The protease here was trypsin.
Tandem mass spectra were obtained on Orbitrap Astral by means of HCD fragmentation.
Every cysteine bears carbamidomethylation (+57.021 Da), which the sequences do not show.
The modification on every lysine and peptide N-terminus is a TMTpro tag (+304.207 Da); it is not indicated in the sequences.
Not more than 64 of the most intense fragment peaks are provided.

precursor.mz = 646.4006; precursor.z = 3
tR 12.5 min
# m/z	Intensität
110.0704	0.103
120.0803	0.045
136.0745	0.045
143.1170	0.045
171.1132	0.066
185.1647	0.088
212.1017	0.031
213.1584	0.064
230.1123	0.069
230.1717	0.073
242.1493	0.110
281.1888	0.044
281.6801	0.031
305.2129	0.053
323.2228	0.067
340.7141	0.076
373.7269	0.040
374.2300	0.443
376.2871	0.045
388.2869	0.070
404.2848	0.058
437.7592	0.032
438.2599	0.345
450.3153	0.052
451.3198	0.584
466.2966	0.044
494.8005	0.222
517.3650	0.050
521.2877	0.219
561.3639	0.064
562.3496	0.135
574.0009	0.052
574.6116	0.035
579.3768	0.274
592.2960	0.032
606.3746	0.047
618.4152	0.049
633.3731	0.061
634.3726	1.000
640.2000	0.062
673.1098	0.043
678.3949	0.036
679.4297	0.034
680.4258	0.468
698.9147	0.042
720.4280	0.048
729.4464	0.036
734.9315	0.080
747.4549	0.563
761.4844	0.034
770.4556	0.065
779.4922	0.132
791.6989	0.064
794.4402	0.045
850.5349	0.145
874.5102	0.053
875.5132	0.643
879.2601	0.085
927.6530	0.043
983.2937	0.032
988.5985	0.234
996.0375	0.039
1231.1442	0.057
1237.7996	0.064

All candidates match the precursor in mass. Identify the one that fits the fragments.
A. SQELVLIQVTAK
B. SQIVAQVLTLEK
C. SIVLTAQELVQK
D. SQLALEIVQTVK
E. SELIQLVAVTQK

Answer: E

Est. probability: 99%
Fragment ions: 143.1170 -> internal-VA-CO, 171.1132 -> internal-VA, 185.1647 -> internal-LV-CO, 212.1017 -> internal-TQ-H2O, 213.1584 -> internal-LV, 230.1123 -> internal-TQ, 242.1493 -> internal-IQ, 281.6801 -> y2-NH3(2+), 305.2129 -> tag ion, 340.7141 -> y3(2+), 451.3198 -> y1, 466.2966 -> y6-H2O(2+), 521.2877 -> b2, 561.3639 -> y2-H2O, 562.3496 -> y2-NH3, 579.3768 -> y2, 606.3746 -> a3, 634.3726 -> b3, 680.4258 -> y3, 729.4464 -> b4-H2O, 747.4549 -> b4, 761.4844 -> y4-H2O, 779.4922 -> y4, 850.5349 -> y5, 875.5132 -> b5, 988.5985 -> b6